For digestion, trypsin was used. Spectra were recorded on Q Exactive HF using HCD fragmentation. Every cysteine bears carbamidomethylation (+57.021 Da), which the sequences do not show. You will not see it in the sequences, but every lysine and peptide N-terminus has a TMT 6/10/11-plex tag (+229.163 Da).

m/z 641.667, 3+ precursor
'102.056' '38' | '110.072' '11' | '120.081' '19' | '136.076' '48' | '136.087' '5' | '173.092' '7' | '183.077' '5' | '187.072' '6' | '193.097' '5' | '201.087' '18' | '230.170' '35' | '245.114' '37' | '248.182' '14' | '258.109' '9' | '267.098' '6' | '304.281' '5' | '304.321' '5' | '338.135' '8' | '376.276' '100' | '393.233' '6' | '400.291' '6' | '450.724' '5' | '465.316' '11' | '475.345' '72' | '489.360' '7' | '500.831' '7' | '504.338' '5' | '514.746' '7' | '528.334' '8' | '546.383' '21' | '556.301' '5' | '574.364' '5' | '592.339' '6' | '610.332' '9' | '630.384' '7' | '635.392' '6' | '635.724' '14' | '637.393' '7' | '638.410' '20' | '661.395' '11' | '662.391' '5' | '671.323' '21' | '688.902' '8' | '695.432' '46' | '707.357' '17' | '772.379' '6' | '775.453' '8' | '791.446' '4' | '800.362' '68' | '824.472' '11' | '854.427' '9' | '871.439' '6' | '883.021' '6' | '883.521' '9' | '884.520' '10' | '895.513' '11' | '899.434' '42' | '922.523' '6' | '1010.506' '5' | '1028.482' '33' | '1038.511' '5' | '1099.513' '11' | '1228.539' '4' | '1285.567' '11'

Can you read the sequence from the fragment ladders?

The neutral mass calculated from the precursor m/z 641.667 and charge 3+ is 1921.979 Da.

y series (read from the C-terminus; start 19.018, water plus a proton):
y1 376.276: +357.258 = K(+229.16)
y2 475.345: +99.069 = V
y3 638.410: +163.065 = Y
y4 695.432: +57.022 = G
y5 824.472: +129.040 = E
y6 895.513: +71.041 = A
Remainder from the last y ion to MH+: 1027.47 = an unresolved gap

Starting from a proton (1.007), the b series reads from the N-terminus:
b1 393.233: +392.226 = Y with the terminal +229.16
b2 556.301: +163.068 = Y
b3 671.323: +115.022 = D
b4 800.362: +129.039 = E
b5 899.434: +99.072 = V
b6 1028.482: +129.048 = E
b7 1099.513: +71.031 = A
b8 1228.539: +129.026 = E
b9 1285.567: +57.028 = G
(MH+ - H2O) less the final b ion: 619.41 = an unresolved gap

The matching sequence is YYDEVEAEGYVK, which has a calculated mass of 1921.972 Da.

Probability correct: 99%
Peak annotations: {"immonium E": 102.06, "immonium Y": 136.08, "int EA-CO": 173.09, "int EA-H2O": 183.08, "int EG": 187.07, "int EA": 201.09, "intact tag": 230.17, "int AEG": 258.11, "y(1)": 376.28, "b(1)": 393.23, "y(2)": 475.35, "b(2)": 556.30, "y(3)": 638.41, "b(3)": 671.32, "y(4)": 695.43, "b(4)": 800.36, "y(5)": 824.47, "a(5)": 871.44, "y(6)": 895.51, "b(5)": 899.43, "b(6)": 1028.48, "b(7)": 1099.51, "b(8)": 1228.54, "b(9)": 1285.57}